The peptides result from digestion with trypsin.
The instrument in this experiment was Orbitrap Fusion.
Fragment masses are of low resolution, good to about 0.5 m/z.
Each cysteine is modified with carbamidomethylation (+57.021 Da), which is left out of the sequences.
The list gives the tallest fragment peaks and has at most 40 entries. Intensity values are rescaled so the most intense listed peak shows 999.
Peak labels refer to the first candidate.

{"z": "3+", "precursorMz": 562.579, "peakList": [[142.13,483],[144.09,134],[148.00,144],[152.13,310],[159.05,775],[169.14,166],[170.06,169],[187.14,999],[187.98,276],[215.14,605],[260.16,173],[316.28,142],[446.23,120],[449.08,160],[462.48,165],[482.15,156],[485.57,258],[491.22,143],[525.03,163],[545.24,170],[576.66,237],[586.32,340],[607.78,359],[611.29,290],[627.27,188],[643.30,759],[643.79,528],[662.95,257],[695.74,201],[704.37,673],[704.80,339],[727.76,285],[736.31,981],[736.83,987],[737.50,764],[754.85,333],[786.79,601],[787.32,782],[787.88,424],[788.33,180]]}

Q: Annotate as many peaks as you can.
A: 148.00 (y1), 449.08 (y4), 586.32 (y5), 607.78 (y10^2), 643.30 (y11^2), 736.31 (y12^2), 491.22 (y12^3), 786.79 (y13^2), 525.03 (y13^3), 215.14 (b2), 187.14 (a2), 159.05 (Imm-W)

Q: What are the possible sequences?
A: LTWASHEKM[Oxidation]HEGDE, probability 98%

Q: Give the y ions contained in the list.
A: y1, y4, y5, y10, y11, y12 and y13.